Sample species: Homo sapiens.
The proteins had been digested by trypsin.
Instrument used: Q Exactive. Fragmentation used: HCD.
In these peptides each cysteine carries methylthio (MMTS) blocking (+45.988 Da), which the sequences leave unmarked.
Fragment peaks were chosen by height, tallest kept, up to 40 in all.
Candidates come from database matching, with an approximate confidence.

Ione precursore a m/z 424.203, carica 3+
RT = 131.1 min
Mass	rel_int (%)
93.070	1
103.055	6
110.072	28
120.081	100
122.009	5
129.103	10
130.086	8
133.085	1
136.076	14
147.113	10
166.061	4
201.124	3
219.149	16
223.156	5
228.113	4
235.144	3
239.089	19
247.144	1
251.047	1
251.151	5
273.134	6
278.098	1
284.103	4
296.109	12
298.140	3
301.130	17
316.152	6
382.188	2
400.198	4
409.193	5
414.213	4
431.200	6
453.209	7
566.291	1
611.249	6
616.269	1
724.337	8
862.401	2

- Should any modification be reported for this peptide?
  No, none.

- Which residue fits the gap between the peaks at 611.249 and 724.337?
  Between the peaks lies a gap of 113.088, matching leucine or isoleucine (L/I), for which the residue mass is 113.084.

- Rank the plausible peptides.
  {"FVYHLSDLCK": "high"}

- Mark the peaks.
  110.072  imm. H
120.081  imm. F
129.103  y1-H2O+
130.086  y1-NH3+
136.076  imm. Y
147.113  y1+
201.124  int LS
219.149  a2+
223.156  int HL-CO
247.144  b2+
251.151  int HL
273.134  int YH-CO
278.098  y2-H2O+
296.109  y2+
298.140  int LSD-H2O
301.130  int YH
316.152  int LSD
400.198  int VYH
409.193  y3+
414.213  int YHL
431.200  y7++
453.209  int HLSD
611.249  y5+
724.337  y6+
862.401  b7+

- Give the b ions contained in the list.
  b2 and b7.

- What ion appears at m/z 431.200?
  That's y7++ at m/z 431.200, in other words the last 7 residues (HLSDLCK), charge 2+.

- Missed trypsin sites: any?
  None present.